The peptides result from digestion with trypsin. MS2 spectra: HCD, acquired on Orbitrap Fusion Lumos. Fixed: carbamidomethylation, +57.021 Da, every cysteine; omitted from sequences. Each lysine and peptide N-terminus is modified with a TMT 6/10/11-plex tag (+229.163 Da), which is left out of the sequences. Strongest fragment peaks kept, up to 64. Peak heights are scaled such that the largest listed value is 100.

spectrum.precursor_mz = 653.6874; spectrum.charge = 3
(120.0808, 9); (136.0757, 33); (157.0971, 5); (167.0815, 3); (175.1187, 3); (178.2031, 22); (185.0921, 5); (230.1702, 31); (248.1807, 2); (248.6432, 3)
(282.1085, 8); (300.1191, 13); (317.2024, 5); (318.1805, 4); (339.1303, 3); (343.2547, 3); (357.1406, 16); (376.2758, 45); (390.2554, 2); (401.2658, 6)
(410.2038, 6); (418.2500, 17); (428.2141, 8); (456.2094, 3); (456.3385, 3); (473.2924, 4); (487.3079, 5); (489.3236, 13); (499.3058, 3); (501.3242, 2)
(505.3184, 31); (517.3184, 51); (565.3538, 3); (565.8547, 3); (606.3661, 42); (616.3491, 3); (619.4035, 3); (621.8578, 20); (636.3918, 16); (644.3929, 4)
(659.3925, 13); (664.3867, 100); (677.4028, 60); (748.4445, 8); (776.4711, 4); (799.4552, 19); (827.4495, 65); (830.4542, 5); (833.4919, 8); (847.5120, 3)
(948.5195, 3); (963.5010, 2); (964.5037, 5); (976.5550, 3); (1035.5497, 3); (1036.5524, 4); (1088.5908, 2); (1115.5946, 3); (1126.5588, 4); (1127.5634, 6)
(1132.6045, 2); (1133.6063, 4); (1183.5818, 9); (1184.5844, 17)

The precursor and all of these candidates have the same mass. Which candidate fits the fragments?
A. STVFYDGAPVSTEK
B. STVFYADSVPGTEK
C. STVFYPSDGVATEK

C, i.e. STVFYPSDGVATEK. The number of matched b and y ions is 9 for A, 9 for B and 16 for C.

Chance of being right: 99%
Ions assigned:
y1 376.2758
y2 505.3184
y3 606.3661
y4 677.4028
y5 776.4711
y6 833.4919
y7 948.5195
y8 1035.5497
y9 1132.6045
b1 317.2024
b2 418.2500
b3 517.3184
b4 664.3867
b5 827.4495
b8 1126.5588
b9 1183.5818
y2-H2O 487.3079
y4-H2O 659.3925
b3-H2O 499.3058
a2 390.2554
a3 489.3236
a4 636.3918
a5 799.4552
internal GV 157.0971
internal PS-H2O 167.0815
internal PS 185.0921
internal PSD-H2O 282.1085
internal PSD 300.1191
internal PSDG 357.1406
internal PSDGV 456.2094
imm(F) 120.0808
imm(Y) 136.0757
whole tag 230.1702
y8 iso1 1036.5524